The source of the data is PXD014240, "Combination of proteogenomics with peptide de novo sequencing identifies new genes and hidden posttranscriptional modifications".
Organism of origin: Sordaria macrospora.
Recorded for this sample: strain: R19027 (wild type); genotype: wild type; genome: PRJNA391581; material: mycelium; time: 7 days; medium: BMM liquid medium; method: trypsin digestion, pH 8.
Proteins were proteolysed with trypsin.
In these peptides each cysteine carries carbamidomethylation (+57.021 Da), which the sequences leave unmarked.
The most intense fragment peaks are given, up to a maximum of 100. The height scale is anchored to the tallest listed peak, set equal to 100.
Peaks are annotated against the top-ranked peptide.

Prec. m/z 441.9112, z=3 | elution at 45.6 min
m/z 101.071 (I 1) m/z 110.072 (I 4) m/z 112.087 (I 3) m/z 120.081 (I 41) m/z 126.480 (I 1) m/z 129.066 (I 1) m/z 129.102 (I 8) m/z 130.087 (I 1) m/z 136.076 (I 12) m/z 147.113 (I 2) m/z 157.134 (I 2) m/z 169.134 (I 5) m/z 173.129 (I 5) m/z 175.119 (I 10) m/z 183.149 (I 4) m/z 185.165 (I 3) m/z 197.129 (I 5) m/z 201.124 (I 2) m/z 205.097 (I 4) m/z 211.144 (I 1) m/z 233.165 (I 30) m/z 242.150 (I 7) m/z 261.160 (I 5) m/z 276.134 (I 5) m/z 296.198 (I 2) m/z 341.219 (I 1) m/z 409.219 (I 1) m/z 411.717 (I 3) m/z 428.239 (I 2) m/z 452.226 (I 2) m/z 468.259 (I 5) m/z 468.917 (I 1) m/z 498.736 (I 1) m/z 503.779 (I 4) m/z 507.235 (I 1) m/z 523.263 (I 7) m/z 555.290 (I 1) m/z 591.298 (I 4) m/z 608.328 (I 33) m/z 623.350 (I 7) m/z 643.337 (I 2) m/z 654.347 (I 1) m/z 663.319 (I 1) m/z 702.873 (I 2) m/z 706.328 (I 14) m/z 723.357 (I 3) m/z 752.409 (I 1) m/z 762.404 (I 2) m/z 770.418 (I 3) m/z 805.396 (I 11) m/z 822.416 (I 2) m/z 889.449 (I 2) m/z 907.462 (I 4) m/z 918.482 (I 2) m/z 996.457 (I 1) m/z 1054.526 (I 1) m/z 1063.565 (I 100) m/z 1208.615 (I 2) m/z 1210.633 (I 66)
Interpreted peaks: 175.119 [y1 +R], 608.328 [y4 +YNR], 723.357 [y5 +D], 822.416 [y6 +V], 411.717 [y6^2], 468.259 [y7^2 +L], 503.779 [y8^2 +A], 1063.565 [y9 +G], 1210.633 [y10 +F], 261.160 [b2 +LF], 428.239 [y3-NH3], 591.298 [y4-NH3], 706.328 [y5-NH3], 805.396 [y6-NH3], 918.482 [y7-NH3], 233.165 [a2], 101.071 [int(GA-CO)], 129.066 [int(GA)], 205.097 [int(FG)], 242.150 [int(GAL)], 276.134 [int(FGA)], 341.219 [int(GALV)], 112.087 [imm. R-NH3], 120.081 [imm. F], 136.076 [imm. Y]
Hits:
1) LFGALVDYNRR (99%)
PTMs: none
Backbone bonds with an ion: 8 of 10